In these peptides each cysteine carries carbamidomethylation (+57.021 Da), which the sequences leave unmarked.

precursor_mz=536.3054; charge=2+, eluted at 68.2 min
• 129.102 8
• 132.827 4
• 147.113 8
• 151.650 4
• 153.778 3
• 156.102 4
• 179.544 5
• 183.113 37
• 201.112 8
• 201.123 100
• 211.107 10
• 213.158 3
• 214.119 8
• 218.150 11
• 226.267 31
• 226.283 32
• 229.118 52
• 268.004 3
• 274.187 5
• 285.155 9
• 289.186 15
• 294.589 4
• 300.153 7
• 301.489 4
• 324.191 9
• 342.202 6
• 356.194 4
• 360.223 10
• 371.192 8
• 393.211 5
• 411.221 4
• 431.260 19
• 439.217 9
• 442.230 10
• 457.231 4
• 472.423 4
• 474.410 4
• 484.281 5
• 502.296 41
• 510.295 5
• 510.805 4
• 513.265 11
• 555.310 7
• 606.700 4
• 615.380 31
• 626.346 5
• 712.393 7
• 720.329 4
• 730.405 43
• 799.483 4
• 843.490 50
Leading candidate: EVLDLAAAAAK - 0.99
Error: -0.9 ppm
Share of listed intensity explained: 68%
Residues the ladder does not order: E1-V2
Assigned peaks:
ion	m/z
y1-H2O	129.102
y1	147.113
a2	201.123
b2-H2O	211.107
internal-VL	213.158
internal-AAA	214.119
y2	218.150
b2	229.118
internal-AAAA	285.155
y3	289.186
internal-DLA	300.153
b3-H2O	324.191
b3	342.202
y4	360.223
internal-DLAA	371.192
y5	431.260
b4-H2O	439.217
b4	457.231
y6	502.296
y7	615.380
b7	712.393
y8	730.405
y9	843.490

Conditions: Species in the dataset: Synechocystis sp. PCC 6803 and Chlamydomonas reinhardtii. Sample details: extract: co-immunoprecipitation eluate, in-gel trypsin digest. Digested with trypsin. The spectra were recorded with HCD fragmentation.